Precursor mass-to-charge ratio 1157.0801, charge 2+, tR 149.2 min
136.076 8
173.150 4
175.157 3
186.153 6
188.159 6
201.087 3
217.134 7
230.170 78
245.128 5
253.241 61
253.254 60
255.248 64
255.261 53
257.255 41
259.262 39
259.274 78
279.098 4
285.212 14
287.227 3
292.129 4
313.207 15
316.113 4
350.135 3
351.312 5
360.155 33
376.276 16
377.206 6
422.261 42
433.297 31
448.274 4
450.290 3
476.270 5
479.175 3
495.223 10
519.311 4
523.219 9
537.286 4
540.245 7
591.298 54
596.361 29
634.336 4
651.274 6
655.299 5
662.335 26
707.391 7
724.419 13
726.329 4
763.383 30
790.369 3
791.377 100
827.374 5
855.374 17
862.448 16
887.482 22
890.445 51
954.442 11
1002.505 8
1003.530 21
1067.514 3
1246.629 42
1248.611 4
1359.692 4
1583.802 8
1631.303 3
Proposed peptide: (+229.16)-M(+15.99)YDAEVIPFDYQYGK(+229.16)
Conf.: 99%
Modified residues: a TMT 6/10/11-plex tag on the N-terminus, oxidation on M1 and a TMT 6/10/11-plex tag on K15
Error: +0.7 ppm
Matched intensity: 45%
Bonds covered: 12 of 14
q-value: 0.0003
Protein: Vitellogenin (MGAL_10B083961, A0A8B6F3S5)
Location: 1049-1063
Taxon: Mytilus galloprovincialis
Observed mass: 2312.146 Da
Fragment matches: imm Y (136.08) | intact tag (230.17) | y(1) (376.28) | b(1) (377.21) | y(2) (433.30) | b(2)-CH4SO (476.27) | b(3)-CH4SO (591.30) | y(3) (596.36) | b(3) (655.30) | b(4)-CH4SO (662.34) | y(4)-NH3 (707.39) | y(4) (724.42) | b(4) (726.33) | b(5)-CH4SO (791.38) | a(5) (827.37) | b(5) (855.37) | y(5) (887.48) | b(6)-CH4SO (890.45) | b(6) (954.44) | y(6) (1002.51) | b(7)-CH4SO (1003.53) | y(8) (1246.63)

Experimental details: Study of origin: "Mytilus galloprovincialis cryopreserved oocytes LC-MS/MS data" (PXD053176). This sample is of Mytilus galloprovincialis origin. Recorded for this sample: material: oocytes; multiplexed conditions: seawater control, DMSO 1.5 M, ethylene glycol 1.5 M, each cryoprotectant with flash freezing or monitored slow freezing; fraction: 4. Proteins were proteolysed with trypsin. The data come from LTQ Orbitrap Elite.